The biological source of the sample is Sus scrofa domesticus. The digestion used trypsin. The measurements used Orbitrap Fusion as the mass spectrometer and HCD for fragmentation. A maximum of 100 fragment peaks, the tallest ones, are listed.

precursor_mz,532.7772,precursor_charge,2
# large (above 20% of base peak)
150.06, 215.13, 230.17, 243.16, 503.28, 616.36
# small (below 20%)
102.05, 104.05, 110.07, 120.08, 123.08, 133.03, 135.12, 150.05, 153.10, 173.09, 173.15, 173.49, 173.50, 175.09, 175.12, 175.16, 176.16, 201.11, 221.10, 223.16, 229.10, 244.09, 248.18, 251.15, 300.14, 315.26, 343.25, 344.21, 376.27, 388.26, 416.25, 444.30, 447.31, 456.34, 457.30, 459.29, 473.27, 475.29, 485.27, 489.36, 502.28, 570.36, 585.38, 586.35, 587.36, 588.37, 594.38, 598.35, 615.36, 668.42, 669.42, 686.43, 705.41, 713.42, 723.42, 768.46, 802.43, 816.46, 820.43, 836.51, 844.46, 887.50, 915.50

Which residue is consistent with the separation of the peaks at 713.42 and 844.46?
It works out to 131.04, which fits methionine (M) (residue mass 131.04).

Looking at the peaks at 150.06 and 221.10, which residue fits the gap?
Gap: 71.04 | Match: alanine (A) | Residue mass: 71.04

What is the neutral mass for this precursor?
1063.540 Da, found by subtracting 1.00728 from the m/z and multiplying the difference by 2.

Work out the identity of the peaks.
imm. M = 104.05; y(1) = 150.06; internal PM-CO = 201.11; y(2) = 221.10; internal PM = 229.10; tag ion = 230.17; internal PMA = 300.14; a(1) = 388.26; b(1) = 416.25; a(2) = 475.29; b(2)-H2O = 485.27; b(2) = 503.28; a(3) = 588.37; b(3)-H2O = 598.35; b(3) = 616.36; b(4) = 713.42; a(5) = 816.46; b(5) = 844.46; a(6) = 887.50; b(6) = 915.50

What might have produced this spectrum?
(tmt)-WSLPMAM
Assignment confidence: 98%

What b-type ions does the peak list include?
b1, b2, b3, b4, b5 and b6.

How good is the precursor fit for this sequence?
By calculation the m/z is 532.7772, which means an error of +0.1 ppm.